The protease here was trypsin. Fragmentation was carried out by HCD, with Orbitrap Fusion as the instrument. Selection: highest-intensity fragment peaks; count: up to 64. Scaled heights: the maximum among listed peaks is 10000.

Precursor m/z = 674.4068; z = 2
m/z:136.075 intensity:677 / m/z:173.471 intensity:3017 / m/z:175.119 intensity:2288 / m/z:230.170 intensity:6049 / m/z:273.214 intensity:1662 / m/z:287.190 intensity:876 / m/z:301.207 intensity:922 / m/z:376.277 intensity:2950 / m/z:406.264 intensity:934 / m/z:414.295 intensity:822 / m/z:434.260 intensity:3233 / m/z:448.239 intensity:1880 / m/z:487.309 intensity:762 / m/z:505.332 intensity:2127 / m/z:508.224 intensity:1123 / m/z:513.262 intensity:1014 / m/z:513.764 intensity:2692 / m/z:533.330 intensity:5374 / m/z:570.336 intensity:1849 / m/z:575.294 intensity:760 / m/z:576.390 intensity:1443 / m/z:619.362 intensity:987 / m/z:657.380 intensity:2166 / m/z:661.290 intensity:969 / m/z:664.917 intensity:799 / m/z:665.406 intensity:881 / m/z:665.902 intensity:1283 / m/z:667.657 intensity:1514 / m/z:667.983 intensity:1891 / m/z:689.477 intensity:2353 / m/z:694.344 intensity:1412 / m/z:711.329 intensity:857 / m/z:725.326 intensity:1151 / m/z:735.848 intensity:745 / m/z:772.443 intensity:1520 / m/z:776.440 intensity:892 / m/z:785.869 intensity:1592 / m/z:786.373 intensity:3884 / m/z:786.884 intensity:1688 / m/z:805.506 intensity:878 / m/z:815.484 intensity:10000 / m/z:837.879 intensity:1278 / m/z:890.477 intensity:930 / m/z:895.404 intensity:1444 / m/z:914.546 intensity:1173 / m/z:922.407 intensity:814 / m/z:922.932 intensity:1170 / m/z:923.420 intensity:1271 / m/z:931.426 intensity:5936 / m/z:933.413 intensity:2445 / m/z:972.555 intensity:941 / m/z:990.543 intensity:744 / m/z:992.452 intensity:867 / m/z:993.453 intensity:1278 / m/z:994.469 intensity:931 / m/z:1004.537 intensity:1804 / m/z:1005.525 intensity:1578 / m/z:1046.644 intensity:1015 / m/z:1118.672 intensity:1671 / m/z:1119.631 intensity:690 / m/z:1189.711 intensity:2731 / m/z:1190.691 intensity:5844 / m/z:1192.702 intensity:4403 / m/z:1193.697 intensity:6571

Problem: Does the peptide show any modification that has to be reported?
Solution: Reportable modification: yes; a TMT 6/10/11-plex tag on the N-terminus and a TMT 6/10/11-plex tag on K8.

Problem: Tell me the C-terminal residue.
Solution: Residue: lysine (K).

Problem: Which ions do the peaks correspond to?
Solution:
  376.277 y1
  619.362 y3
  815.484 y5
  914.546 y6
  287.190 b1
  434.260 b2
  533.330 b3
  487.309 y2-H2O
  406.264 a2
  505.332 a3
  665.406 parent-H2O^2
  665.902 parent-NH3^2
  230.170 whole tag

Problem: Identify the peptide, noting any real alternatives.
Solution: (+229.16)-GFVPVNEK(+229.16)
Conf.: highly likely
Not ruled out: none in contention